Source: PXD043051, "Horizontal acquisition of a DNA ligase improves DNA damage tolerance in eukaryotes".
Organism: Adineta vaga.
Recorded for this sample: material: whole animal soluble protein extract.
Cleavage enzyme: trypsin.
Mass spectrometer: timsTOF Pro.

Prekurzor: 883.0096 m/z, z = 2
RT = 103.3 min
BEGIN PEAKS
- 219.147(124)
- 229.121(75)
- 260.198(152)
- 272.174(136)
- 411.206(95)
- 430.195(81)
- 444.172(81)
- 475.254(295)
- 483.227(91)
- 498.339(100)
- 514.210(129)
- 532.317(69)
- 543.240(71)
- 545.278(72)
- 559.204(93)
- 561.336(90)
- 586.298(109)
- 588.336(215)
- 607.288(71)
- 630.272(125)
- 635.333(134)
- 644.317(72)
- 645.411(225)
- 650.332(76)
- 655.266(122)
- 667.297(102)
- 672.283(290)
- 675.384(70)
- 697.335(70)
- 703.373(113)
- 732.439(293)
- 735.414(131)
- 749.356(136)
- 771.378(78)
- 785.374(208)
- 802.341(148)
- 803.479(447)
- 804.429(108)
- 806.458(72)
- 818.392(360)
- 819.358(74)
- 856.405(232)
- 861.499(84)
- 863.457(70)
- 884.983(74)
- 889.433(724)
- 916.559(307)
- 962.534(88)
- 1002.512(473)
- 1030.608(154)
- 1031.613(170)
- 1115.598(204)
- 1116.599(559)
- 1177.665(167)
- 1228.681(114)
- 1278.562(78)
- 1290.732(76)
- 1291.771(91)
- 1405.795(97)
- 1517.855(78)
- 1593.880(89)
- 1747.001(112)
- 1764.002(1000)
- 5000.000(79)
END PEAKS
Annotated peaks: 272.174 y2 +PR | 498.339 y4 +LI | 645.411 y5 +F | 732.439 y6 +S | 803.479 y7 +A | 916.559 y8 +L | 1030.608 y9 +N | 1177.665 y10 +F | 1290.732 y11 +L | 1405.795 y12 +D | 475.254 b4 | 588.336 b5 +L | 735.414 b6 +F | 962.534 b8 +NL | 219.147 a2 | 1031.613 y9 M+1
Assignment: VFIDLFNLASFLIPR
Assignment confidence: 0.99
Modified residues: none; Molecular formula: C87H133N19O20; Theoretical neutral mass: 1763.9974 Da; Share of listed intensity explained: 28%; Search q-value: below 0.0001; Stretches of unproven order: V1-I3, P14-R15